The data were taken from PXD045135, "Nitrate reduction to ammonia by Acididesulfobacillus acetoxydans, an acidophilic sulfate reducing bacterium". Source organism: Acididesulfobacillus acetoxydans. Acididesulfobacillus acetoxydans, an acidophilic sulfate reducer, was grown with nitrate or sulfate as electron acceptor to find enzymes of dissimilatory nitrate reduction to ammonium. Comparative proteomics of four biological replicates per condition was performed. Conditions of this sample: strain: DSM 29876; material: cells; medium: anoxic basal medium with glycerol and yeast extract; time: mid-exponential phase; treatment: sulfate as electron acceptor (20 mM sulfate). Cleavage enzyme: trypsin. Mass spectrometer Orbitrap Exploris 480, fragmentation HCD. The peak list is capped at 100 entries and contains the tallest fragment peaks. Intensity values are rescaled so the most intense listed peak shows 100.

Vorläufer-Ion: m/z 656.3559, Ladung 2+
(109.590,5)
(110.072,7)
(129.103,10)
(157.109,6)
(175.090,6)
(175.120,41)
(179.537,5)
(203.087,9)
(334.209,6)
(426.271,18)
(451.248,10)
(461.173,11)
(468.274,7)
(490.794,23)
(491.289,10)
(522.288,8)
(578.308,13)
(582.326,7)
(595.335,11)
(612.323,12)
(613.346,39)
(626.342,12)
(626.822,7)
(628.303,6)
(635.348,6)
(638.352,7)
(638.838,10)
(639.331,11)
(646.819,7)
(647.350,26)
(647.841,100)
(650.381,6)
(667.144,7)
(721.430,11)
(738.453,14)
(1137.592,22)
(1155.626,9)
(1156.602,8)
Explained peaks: 647.841 = parent-NH3++, 175.120 = y(1)+, 647.350 = parent-H2O++, 490.794 = y(8)++, 1137.592 = b(10)+, 426.271 = y(7)++, 738.453 = y(6)+, 721.430 = y(6)-NH3+, 461.173 = b(4)+, 203.087 = b(2)+, 522.288 = y(4)-NH3+, 110.072 = immonium H, 582.326 = y(10)-NH3++, 157.109 = y(1)-H2O+, 334.209 = y(5)++, 175.090 = a(2)+
First choice: MAEEIAKAHRR
Probability correct: 0.99
Modified residues: none | Elemental formula: C54H94N20O16S | Monoisotopic mass: 1310.6877 Da | Precursor error: +7.2 ppm | Bond coverage: 6 of 10 | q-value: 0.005 | From protein: Threonylcarbamoyl-AMP synthase (DEACI_0371, A0A8S0WL05) | Measured neutral mass: 1310.697 Da | Order not shown by the fragments: M1-A2, K7-R10